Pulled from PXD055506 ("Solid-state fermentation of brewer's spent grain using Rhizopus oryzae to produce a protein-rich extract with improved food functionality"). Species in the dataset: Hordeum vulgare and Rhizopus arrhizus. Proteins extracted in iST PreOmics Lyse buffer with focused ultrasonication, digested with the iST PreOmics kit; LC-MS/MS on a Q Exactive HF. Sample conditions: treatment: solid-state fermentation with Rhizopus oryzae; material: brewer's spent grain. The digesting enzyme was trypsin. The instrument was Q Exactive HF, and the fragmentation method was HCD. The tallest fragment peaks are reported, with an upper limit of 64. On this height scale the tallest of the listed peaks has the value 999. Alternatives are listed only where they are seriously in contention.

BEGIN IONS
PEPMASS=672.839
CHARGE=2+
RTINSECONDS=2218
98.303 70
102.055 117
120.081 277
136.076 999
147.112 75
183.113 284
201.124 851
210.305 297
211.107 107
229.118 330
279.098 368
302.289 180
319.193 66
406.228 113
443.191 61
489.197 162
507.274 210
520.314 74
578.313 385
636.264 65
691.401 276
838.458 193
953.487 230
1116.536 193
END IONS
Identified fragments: y(1) +K 147.112, y(3) +TA 319.193, y(4) +S 406.228, y(5) +T 507.274, y(6) +A 578.313, y(7) +L 691.401, y(8) +F 838.458, y(9) +D 953.487, y(10) +Y 1116.536, b(2) +EV 229.118, b(2)-H2O 211.107, b(4)-H2O 489.197, b(5)-H2O 636.264, a(1) 102.055, a(2) 201.124, int. YD 279.098, Imm-F 120.081, Imm-Y 136.076
Top hit: EVYDFLATSTAK
Posterior probability: 0.99
PTMs: none
Formula: C61H93N13O21
Monoisotopic mass: 1343.6609 Da
Cleavages seen: 9 of 11
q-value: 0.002
Observed mass: 1343.663 Da